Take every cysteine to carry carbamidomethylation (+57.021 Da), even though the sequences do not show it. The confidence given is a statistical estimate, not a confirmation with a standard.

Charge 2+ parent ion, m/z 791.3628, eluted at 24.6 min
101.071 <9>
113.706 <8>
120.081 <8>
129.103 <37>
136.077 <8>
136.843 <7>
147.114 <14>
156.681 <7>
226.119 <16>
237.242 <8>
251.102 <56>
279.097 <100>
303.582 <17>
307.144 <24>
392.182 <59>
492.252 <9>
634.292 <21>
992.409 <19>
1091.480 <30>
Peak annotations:
147.114 y1 +K
307.144 y2 +C
634.292 y6
992.409 y9 +DNE
1091.480 y10 +V
279.097 b2 +DY
392.182 b3 +L
129.103 y1-H2O
251.102 a2
136.077 Y immonium
Candidate sequences:
* DYLVVDNEGNGVCK: 0.99
PTMs: only the fixed ones
Calculated monoisotopic mass: 1580.7141 Da
Precursor mass error: -1.9 ppm
Intensity explained: 81%
Precursor neutral mass: 1580.711 Da
Residues whose order the peaks leave open: D1-Y2, D6-E8, G9-V12

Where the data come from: Species sampled: Anncaliia algerae. Experimental condition: material: purified polar tubes from germinated spores; extract: total extract: 2.5% SDS with 100 mM DTT. Digested with trypsin. Which instrument and fragmentation? Q Exactive HF and HCD.